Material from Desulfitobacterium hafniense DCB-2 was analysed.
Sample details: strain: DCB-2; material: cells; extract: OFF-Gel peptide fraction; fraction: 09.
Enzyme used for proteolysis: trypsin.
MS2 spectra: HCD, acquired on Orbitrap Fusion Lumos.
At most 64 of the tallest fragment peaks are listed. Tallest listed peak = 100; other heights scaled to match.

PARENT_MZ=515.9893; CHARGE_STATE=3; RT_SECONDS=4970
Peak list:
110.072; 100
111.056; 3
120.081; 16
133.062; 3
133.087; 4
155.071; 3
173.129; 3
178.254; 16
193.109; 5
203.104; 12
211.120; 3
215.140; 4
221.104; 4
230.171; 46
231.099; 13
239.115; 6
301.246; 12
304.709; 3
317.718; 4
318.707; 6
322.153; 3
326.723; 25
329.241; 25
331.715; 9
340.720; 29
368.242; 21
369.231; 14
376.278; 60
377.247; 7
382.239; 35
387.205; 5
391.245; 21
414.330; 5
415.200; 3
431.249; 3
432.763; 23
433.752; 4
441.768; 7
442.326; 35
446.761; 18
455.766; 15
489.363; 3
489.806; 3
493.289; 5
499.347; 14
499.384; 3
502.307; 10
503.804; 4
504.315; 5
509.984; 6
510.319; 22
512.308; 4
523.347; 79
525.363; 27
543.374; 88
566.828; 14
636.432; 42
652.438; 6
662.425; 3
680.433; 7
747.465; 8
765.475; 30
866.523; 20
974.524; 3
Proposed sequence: (tmt)-VITHTELFK(tmt) [99%]
Mods: a TMT 6/10/11-plex tag on the N-terminus and a TMT 6/10/11-plex tag on K9
Molecular formula: C67[13C]8H122N14[15N]2O18
Error: +8.3 ppm
Bonds covered: 8 of 8
Species: Desulfitobacterium hafniense
Order not shown by the fragments: none
Ion assignments:
| m/z | ion |
|---|---|
| 376.278 | y_1 |
| 523.347 | y_2 |
| 636.432 | y_3 |
| 765.475 | y_4 |
| 866.523 | y_5 |
| 329.241 | b_1 |
| 442.326 | b_2 |
| 543.374 | b_3 |
| 680.433 | b_4 |
| 340.720 | b_4++ |
| 391.245 | b_5++ |
| 455.766 | b_6++ |
| 512.308 | b_7++ |
| 747.465 | y_4-H2O |
| 493.289 | y_6-H2O++ |
| 525.363 | b_3-H2O |
| 662.425 | b_4-H2O |
| 331.715 | b_4-H2O++ |
| 382.239 | b_5-H2O++ |
| 446.761 | b_6-H2O++ |
| 301.246 | a_1 |
| 414.330 | a_2 |
| 652.438 | a_4 |
| 509.984 | parent-H2O+++ |
| 203.104 | internal-TE-CO |
| 211.120 | internal-TH-CO |
| 215.140 | internal-IT |
| 221.104 | internal-TH-H2O |
| 231.099 | internal-TE |
| 239.115 | internal-TH |
| 110.072 | imm H |
| 120.081 | imm F |
| 230.171 | intact tag |